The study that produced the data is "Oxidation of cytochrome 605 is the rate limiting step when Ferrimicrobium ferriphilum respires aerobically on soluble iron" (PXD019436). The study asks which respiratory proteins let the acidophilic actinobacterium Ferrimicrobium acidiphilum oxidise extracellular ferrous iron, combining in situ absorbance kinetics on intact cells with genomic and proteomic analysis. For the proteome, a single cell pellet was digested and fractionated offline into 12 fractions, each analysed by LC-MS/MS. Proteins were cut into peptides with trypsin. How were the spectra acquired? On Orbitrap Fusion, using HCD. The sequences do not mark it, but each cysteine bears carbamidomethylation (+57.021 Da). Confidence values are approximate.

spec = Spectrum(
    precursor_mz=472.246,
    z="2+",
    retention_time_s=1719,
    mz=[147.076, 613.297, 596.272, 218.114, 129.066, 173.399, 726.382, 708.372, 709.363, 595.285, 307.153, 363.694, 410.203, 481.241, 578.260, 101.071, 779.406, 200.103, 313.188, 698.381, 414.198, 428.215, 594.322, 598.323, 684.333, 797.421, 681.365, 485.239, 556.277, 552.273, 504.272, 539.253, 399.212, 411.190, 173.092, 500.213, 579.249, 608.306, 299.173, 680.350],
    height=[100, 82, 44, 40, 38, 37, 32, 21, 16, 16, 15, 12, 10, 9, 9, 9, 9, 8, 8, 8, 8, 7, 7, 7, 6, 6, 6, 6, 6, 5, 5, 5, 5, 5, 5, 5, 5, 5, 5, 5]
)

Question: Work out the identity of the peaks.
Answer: 101.071 -> a1; 129.066 -> y2-H2O; 147.076 -> y2; 200.103 -> b2; 218.114 -> y3; 299.173 -> internal-QGL; 313.188 -> b3; 410.203 -> b4-H2O; 411.190 -> b4-NH3; 414.198 -> internal-LDQG; 428.215 -> b4; 539.253 -> b5-NH3; 556.277 -> b5; 595.285 -> b6-H2O; 596.272 -> b6-NH3; 613.297 -> b6; 698.381 -> a7; 708.372 -> b7-H2O; 709.363 -> b7-NH3; 726.382 -> b7; 779.406 -> b8-H2O; 797.421 -> b8

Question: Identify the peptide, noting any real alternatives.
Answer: QALDQGLAGA (99%)

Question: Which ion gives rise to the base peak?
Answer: Peak m/z 147.076 -> y2: the last 2 residues (GA), charge 1+.

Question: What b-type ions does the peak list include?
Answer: b2, b3, b4, b5, b6, b7 and b8.

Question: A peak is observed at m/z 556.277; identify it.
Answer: The m/z 556.277 peak is b5, meaning the first 5 residues (QALDQ), charge 1+.

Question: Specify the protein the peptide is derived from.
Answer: Uncharacterized protein (FEAC_05030, A0A0D8FX19), residues 28 to 37.